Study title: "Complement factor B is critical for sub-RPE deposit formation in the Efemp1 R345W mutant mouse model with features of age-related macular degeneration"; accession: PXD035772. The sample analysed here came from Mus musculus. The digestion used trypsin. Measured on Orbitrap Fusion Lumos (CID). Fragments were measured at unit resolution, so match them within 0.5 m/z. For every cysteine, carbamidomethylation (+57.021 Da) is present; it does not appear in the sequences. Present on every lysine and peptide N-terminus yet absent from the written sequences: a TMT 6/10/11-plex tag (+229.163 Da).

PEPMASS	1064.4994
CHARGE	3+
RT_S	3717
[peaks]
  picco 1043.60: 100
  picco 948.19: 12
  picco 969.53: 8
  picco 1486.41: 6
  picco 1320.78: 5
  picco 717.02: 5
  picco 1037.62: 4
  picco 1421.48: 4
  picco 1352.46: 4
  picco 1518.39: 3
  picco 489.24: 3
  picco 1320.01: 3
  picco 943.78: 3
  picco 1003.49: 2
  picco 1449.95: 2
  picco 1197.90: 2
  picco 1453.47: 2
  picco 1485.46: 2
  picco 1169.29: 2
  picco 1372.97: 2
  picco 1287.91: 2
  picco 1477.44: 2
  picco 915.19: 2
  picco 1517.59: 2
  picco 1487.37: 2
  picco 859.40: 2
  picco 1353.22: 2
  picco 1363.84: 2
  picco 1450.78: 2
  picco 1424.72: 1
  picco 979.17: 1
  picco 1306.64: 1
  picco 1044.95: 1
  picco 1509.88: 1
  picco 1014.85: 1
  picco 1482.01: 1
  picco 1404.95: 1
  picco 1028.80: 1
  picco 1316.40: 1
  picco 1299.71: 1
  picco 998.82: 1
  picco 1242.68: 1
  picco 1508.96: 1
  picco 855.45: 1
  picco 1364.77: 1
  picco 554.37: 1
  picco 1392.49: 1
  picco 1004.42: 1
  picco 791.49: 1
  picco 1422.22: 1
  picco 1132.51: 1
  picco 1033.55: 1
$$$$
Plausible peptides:
1. GPP[+15.9949]GPM[+15.9949]GPP[+15.9949]GLAGPP[+15.9949]GESGREGSP[+15.9949]GAEGSP[+15.9949]GR [very low, 35%]
Measured neutral mass: 3190.476 Da
Peak assignments:
y5 489.24
y15(2+) 717.02
y31(3+) 969.53
y11 1003.49
y11 M+1 1004.42
a9 1037.62
y25(2+) 1169.29
y26(2+) 1197.90
b26(2+) 1287.91
y28(2+) 1320.01
b27(2+) 1352.46
y31(2+) 1453.47